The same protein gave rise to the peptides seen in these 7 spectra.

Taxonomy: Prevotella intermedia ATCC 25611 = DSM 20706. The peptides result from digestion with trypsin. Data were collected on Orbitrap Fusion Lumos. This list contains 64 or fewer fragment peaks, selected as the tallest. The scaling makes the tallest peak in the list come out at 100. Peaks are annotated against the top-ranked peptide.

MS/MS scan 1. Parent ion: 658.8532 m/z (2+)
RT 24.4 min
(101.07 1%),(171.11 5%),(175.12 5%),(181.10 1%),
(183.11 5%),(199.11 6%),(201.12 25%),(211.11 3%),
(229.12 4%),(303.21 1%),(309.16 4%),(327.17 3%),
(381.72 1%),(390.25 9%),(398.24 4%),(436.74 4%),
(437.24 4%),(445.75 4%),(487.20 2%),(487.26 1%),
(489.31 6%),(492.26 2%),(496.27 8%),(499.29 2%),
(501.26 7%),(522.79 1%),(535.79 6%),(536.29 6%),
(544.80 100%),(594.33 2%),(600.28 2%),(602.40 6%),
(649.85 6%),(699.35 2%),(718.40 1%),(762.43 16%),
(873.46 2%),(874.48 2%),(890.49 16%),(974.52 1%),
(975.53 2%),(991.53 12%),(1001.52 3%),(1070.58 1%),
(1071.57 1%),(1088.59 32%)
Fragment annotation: 175.12 [y1 +R] | 303.21 [y2 +K] | 390.25 [y3 +S] | 489.31 [y4 +V] | 602.40 [y5 +L] | 762.43 [y6 +C[Carbamidomethyl]] | 381.72 [y6(2+)] | 890.49 [y7 +Q] | 445.75 [y7(2+)] | 991.53 [y8 +T] | 496.27 [y8(2+)] | 1088.59 [y9 +P] | 544.80 [y9(2+)] | 594.33 [y10(2+) +V] | 229.12 [b2 +EV] | 873.46 [y7-NH3] | 436.74 [y7-H2O(2+)] | 437.24 [y7-NH3(2+)] | 974.52 [y8-NH3] | 487.26 [y8-H2O(2+)] | 1070.58 [y9-H2O] | 1071.57 [y9-NH3] | 535.79 [y9-H2O(2+)] | 536.29 [y9-NH3(2+)] | 211.11 [b2-H2O] | 201.12 [a2] | 649.85 [p-H2O(2+)] | 171.11 [internal-PT-CO] | 181.10 [internal-PT-H2O] | 199.11 [internal-PT] | 309.16 [internal-PTQ-H2O] | 327.17 [internal-PTQ] | 487.20 [internal-PTQC[Carbamidomethyl]] | 600.28 [internal-PTQC[Carbamidomethyl]L] | 699.35 [internal-PTQC[Carbamidomethyl]LV] | 101.07 [Q immonium]
Interpretation: EVPTQC[Carbamidomethyl]LVSKR (confidence 99%)

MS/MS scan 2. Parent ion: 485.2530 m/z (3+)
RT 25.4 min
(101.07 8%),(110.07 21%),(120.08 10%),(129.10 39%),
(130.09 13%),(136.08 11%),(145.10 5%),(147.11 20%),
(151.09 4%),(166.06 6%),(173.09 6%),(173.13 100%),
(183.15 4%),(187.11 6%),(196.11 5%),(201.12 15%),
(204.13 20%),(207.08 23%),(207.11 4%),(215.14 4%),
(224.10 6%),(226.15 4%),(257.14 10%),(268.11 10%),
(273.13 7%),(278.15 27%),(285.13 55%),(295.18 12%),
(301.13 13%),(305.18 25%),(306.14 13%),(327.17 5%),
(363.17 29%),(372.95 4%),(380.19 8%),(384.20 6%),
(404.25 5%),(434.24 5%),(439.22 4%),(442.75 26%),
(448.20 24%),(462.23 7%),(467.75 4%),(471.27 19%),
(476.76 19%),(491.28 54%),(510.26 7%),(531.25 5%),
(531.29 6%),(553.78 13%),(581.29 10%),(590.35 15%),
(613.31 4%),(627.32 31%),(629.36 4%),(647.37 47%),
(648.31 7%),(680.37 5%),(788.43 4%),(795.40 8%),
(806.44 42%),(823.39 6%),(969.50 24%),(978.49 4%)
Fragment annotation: 147.11 [y1 +K] | 439.22 [y3 +YE] | 510.26 [y4 +A] | 581.29 [y5 +A] | 806.44 [y7 +PK] | 969.50 [y8 +Y] | 553.78 [y9(2+) +H] | 627.32 [y10(2+) +F] | 201.12 [b2 +TV] | 648.31 [b5 +FHY] | 129.10 [y1-H2O] | 130.09 [y1-NH3] | 788.43 [y7-H2O] | 173.13 [a2] | 306.14 [internal-AAY] | 384.20 [internal-VFH] | 434.24 [internal-KAAY] | 448.20 [internal-FHY] | 531.29 [internal-PKAAY] | 110.07 [H immonium] | 120.08 [F immonium] | 136.08 [Y immonium]
Interpretation: TVFHYPKAAYEK (confidence 99%)

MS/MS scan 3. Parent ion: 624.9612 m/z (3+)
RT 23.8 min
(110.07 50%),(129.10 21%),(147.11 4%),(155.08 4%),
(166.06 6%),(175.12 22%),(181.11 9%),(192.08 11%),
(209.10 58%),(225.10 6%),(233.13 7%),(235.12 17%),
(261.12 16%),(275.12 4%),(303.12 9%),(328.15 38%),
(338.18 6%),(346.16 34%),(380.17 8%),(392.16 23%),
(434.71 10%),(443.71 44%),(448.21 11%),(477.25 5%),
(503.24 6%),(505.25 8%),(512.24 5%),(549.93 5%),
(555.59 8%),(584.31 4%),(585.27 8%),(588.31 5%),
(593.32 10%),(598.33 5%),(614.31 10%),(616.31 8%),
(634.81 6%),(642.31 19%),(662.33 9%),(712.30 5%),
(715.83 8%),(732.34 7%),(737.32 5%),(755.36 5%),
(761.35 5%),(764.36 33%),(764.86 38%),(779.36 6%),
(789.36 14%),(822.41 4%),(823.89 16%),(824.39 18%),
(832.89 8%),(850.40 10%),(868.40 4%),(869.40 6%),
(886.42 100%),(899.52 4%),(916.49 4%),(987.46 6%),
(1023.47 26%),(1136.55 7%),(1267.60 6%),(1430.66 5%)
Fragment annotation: 175.12 [y1 +R] | 448.21 [y4 +TGD] | 585.27 [y5 +H] | 732.34 [y6 +F] | 789.36 [y7 +G] | 886.42 [y8 +P] | 443.71 [y8(2+)] | 1023.47 [y9 +H] | 512.24 [y9(2+)] | 1136.55 [y10 +I] | 1267.60 [y11 +M] | 1430.66 [y12 +Y] | 715.83 [y12(2+)] | 764.36 [y13(2+) +P] | 832.89 [y14(2+) +H] | 555.59 [y14(3+)] | 209.10 [b2 +AH] | 346.16 [b3 +H] | 737.32 [b6 +PYM] | 850.40 [b7 +I] | 987.46 [b8 +H] | 868.40 [y8-H2O] | 869.40 [y8-NH3] | 434.71 [y8-H2O(2+)] | 503.24 [y9-H2O(2+)] | 755.36 [y13-H2O(2+)] | 823.89 [y14-H2O(2+)] | 328.15 [b3-H2O] | 181.11 [a2] | 822.41 [a7] | 155.08 [internal-PG] | 233.13 [internal-PY-CO] | 235.12 [internal-HP] | 261.12 [internal-PY] | 275.12 [internal-HH] | 392.16 [internal-PYM] | 505.25 [internal-PYMI] | 642.31 [internal-PYMIH] | 110.07 [H immonium] | 764.86 [y13(2+)+i] | 824.39 [y14-H2O(2+)+i]
Interpretation: AHHPYMIHPGFHTGDR (confidence 99%)

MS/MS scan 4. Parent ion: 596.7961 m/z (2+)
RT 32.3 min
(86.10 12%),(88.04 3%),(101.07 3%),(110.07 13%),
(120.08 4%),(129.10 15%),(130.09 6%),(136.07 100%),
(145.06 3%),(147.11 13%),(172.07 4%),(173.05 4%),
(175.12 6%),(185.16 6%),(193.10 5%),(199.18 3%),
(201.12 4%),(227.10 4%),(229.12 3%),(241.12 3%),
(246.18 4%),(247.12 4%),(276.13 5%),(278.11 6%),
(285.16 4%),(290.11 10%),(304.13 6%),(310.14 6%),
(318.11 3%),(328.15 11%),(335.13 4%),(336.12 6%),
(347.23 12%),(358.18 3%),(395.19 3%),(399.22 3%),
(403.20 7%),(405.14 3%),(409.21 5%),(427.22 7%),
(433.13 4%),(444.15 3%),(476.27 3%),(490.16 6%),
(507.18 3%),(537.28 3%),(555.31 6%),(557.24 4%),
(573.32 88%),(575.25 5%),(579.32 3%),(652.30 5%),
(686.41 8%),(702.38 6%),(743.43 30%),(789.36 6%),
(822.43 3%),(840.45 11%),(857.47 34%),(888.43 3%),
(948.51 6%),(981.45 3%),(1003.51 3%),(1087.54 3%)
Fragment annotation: 147.11 [y1 +K] | 246.18 [y2 +V] | 347.23 [y3 +T] | 476.27 [y4 +E] | 573.32 [y5 +P] | 686.41 [y6 +L] | 743.43 [y7 +G] | 857.47 [y8 +N] | 173.05 [b2 +DG] | 336.12 [b3 +Y] | 507.18 [b5 +NG] | 129.10 [y1-H2O] | 130.09 [y1-NH3] | 555.31 [y5-H2O] | 840.45 [y8-NH3] | 1003.51 [y9-NH3] | 318.11 [b3-H2O] | 433.13 [b4-NH3] | 490.16 [b5-NH3] | 88.04 [a1] | 145.06 [a2] | 172.07 [internal-NG] | 201.12 [internal-TV] | 227.10 [internal-PE] | 278.11 [internal-YN] | 285.16 [internal-NGL] | 310.14 [internal-PET-H2O] | 328.15 [internal-PET] | 335.13 [internal-GYN] | 427.22 [internal-PETV] | 86.10 [L/I immonium] | 136.07 [Y immonium]
Interpretation: DGYNGLPETVK (confidence 99%)

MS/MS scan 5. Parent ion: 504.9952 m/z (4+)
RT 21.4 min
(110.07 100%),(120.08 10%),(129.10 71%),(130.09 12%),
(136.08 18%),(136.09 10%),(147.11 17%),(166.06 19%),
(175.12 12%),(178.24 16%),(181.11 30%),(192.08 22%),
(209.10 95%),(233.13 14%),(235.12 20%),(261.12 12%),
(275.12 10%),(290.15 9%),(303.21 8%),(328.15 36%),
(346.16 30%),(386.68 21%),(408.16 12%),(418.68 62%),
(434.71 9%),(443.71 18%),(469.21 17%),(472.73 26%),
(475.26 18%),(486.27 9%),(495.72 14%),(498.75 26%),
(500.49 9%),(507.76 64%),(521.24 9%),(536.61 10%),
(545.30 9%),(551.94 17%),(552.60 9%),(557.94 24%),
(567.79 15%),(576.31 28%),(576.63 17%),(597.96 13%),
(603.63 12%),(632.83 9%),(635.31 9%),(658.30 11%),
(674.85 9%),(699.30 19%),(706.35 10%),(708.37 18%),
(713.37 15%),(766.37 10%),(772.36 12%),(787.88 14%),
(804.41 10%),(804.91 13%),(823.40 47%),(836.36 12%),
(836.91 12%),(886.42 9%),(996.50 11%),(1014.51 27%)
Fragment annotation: 147.11 [y1 +K] | 303.21 [y2 +R] | 475.26 [y4 +GD] | 576.31 [y5 +T] | 713.37 [y6 +H] | 1014.51 [y9 +PGF] | 507.76 [y9(2+)] | 632.83 [y11(2+) +IH] | 706.35 [y12(2+) +M[Oxidation]] | 787.88 [y13(2+) +Y] | 557.94 [y14(3+) +P] | 603.63 [y15(3+) +H] | 209.10 [b2 +AH] | 346.16 [b3 +H] | 129.10 [y1-H2O] | 130.09 [y1-NH3] | 996.50 [y9-H2O] | 498.75 [y9-H2O(2+)] | 328.15 [b3-H2O] | 181.11 [a2] | 500.49 [p-H2O(4+)] | 233.13 [internal-PY-CO] | 235.12 [internal-HP] | 261.12 [internal-PY] | 275.12 [internal-HH] | 408.16 [internal-PYM[Oxidation]] | 521.24 [internal-PYM[Oxidation]I] | 658.30 [internal-PYM[Oxidation]IH] | 110.07 [H immonium] | 120.08 [F immonium] | 136.08 [Y immonium]
Interpretation: AHHPYM[Oxidation]IHPGFHTGDRK (confidence 99%)

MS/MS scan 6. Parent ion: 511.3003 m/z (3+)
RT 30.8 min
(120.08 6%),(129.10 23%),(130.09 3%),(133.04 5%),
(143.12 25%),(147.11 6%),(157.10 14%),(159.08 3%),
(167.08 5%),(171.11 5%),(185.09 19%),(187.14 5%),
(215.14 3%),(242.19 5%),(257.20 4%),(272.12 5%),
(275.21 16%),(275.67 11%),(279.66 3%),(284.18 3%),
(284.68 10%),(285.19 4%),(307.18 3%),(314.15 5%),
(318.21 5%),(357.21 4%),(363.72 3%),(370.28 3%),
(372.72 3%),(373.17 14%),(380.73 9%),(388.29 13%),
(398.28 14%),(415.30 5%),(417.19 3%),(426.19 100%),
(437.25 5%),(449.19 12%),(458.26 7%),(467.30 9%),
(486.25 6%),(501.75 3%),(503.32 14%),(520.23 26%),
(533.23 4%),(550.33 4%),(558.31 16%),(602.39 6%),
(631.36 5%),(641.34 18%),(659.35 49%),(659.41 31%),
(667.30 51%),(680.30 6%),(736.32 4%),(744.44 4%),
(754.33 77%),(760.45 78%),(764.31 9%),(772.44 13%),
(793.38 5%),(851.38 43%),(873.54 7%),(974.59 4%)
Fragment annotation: 147.11 [y1 +K] | 275.21 [y2 +K] | 388.29 [y3 +I] | 503.32 [y4 +D] | 602.39 [y5 +V] | 659.41 [y6 +G] | 760.45 [y7 +T] | 380.73 [y7(2+)] | 873.54 [y8 +I] | 974.59 [y9 +T] | 285.19 [b3 +KGV] | 398.28 [b4 +L] | 558.31 [b5 +C[Carbamidomethyl]] | 279.66 [b5(2+)] | 659.35 [b6 +T] | 772.44 [b7 +I] | 437.25 [b8(2+) +T] | 129.10 [y1-H2O] | 130.09 [y1-NH3] | 370.28 [y3-H2O] | 641.34 [b6-H2O] | 257.20 [a3] | 631.36 [a6] | 744.44 [a7] | 272.12 [internal-GVD] | 357.21 [internal-DIK] | 373.17 [internal-TGVD] | 133.04 [C(cam) immonium]
Interpretation: KGVLC[Carbamidomethyl]TITGVDIKK (confidence 99%)
Probably co-isolated: GLPSFAC[Carbamidomethyl]NR, 2+, precursor 511.25. Ions: 171.11 [b2] | 449.19 [y3] | 520.23 [y4] | 667.30 [y5] | 754.33 [y6] | 851.38 [y7]

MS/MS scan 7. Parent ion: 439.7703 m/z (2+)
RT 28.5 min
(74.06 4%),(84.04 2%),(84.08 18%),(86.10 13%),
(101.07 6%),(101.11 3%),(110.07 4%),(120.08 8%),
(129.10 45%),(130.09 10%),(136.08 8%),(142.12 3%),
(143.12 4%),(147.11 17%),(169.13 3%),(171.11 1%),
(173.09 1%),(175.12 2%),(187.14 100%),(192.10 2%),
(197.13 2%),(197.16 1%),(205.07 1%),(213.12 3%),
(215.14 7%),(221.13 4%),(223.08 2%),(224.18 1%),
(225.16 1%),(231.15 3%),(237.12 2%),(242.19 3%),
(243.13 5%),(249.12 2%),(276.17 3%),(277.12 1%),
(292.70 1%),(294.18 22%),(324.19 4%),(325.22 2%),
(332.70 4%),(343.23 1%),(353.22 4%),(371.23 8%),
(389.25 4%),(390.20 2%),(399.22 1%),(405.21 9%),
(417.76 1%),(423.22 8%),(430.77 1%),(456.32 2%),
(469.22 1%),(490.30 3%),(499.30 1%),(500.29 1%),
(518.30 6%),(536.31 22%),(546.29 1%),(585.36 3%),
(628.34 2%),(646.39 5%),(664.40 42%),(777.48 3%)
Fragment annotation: 147.11 [y1 +K] | 294.18 [y2 +F] | 423.22 [y3 +E] | 536.31 [y4 +L] | 664.40 [y5 +K] | 332.70 [y5(2+)] | 777.48 [y6 +I] | 389.25 [y6(2+)] | 215.14 [b2 +TI] | 343.23 [b3 +K] | 456.32 [b4 +L] | 585.36 [b5 +E] | 129.10 [y1-H2O] | 130.09 [y1-NH3] | 276.17 [y2-H2O] | 405.21 [y3-H2O] | 518.30 [y4-H2O] | 646.39 [y5-H2O] | 324.19 [y5-NH3(2+)] | 197.13 [b2-H2O] | 325.22 [b3-H2O] | 74.06 [a1] | 187.14 [a2] | 430.77 [p-H2O(2+)] | 242.19 [internal-IK] | 243.13 [internal-LE] | 249.12 [internal-EF-CO] | 277.12 [internal-EF] | 353.22 [internal-KLE-H2O] | 371.23 [internal-KLE] | 390.20 [internal-LEF] | 84.04 [E-H2O immonium] | 84.08 [K-NH3 immonium] | 86.10 [L/I immonium] | 101.11 [K immonium] | 120.08 [F immonium]
Interpretation: TIKLEFK (confidence 99%)

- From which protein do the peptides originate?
  Uncharacterized protein (CUB97_08005, A0A2D3M5J7).

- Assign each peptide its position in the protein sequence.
  DGYNGLPETVK (43-53), EVPTQCLVSKR (125-135), TVFHYPKAAYEK (335-346), TIKLEFK (460-466), AHHPYMIHPGFHTGDR (475-490), AHHPYMIHPGFHTGDRK (475-491), KGVLCTITGVDIKK (491-504).

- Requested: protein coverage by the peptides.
  71 of its 651 residues (11%).